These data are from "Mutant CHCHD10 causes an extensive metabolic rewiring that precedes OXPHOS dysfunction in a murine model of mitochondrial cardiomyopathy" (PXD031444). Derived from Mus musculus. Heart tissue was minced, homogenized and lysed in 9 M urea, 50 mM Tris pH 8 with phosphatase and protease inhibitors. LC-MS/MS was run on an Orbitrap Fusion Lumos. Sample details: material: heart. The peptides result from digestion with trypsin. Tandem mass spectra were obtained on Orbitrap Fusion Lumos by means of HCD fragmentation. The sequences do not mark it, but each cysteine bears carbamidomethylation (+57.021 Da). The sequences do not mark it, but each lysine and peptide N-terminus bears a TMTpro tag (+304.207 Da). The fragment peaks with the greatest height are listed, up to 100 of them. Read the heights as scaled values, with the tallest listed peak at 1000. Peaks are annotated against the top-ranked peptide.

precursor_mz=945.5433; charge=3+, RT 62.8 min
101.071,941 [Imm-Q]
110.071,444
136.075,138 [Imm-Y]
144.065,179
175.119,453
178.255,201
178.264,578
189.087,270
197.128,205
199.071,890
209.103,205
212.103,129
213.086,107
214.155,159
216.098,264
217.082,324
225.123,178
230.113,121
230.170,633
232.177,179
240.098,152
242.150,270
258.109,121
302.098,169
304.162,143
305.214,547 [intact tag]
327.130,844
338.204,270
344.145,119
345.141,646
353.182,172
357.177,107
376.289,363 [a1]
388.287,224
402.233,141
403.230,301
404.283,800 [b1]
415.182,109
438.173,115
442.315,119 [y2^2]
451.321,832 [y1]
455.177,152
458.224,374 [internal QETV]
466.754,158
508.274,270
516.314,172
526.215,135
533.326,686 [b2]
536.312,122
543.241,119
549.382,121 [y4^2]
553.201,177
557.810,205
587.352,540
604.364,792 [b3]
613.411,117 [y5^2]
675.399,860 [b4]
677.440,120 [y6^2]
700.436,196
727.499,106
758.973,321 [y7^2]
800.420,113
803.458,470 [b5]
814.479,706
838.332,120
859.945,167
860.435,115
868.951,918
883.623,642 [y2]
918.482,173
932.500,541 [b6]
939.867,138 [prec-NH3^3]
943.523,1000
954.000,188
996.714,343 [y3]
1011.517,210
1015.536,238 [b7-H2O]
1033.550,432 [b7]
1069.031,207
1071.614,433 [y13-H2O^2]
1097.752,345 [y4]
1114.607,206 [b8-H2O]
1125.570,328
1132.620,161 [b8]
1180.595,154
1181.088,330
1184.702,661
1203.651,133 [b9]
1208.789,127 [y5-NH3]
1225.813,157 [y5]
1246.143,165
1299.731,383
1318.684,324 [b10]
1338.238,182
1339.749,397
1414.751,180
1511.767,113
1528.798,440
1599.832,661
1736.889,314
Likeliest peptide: VEAAQETVADYQQTIKK
ID confidence: 99%
Modified residues: only the fixed ones
Elemental formula: C107[13C]21H211N25[15N]6O39
Calculated monoisotopic mass: 2833.6007 Da
Cleavages seen: 16 of 16
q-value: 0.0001
Protein match: Dynactin subunit 1 (Dctn1, O08788)
Residues: 503-519
Protein's organism: Mus musculus
Precursor neutral mass: 2833.608 Da